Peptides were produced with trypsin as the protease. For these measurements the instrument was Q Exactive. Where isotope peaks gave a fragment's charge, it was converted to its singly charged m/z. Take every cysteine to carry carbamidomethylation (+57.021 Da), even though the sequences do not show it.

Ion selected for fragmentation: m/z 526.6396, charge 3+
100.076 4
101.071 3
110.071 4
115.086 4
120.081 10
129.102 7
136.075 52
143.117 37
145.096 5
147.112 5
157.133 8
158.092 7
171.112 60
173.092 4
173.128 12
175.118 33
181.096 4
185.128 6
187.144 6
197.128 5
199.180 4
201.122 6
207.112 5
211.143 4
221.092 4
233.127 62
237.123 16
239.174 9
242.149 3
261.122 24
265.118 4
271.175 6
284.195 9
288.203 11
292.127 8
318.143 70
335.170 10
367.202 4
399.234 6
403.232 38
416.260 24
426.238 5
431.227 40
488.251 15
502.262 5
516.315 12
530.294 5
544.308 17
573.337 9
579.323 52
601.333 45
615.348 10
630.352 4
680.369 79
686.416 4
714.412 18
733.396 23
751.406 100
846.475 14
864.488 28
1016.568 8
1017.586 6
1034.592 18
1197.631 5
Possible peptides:
1) VAIPYGLLATYQLR	very high
PTMs: none | Theoretical neutral mass: 1576.8977 Da | Precursor mass error: -0.5 ppm | Cleavages seen: 11 of 13 | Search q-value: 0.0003
Ions assigned: 101.07 immonium Q; 136.08 immonium Y; 143.12 a2; 145.10 internal AT-CO; 157.13 internal AI-CO; 158.09 y1-NH3; 171.11 b2; 173.09 internal AT; 175.12 y1; 185.13 internal AI; 211.14 internal IP; 221.09 internal YG; 233.13 internal PY-CO; 237.12 internal TY-CO; 242.15 internal QL; 261.12 internal PY; 265.12 internal TY; 271.18 y2-NH3; 284.20 b3; 288.20 y2; 292.13 internal YQ; 318.14 internal PYG; 367.20 y6-H2O 2+; 399.23 y3-NH3; 416.26 y3; 431.23 internal IPYG; 516.32 a5; 544.31 b5; 573.34 a6; 579.32 y4; 601.33 b6; 615.35 internal PYGLLA; 680.37 y5; 686.42 a7; 714.41 b7; 733.40 y6-H2O; 751.41 y6; 846.48 y7-H2O; 864.49 y7; 1034.59 y9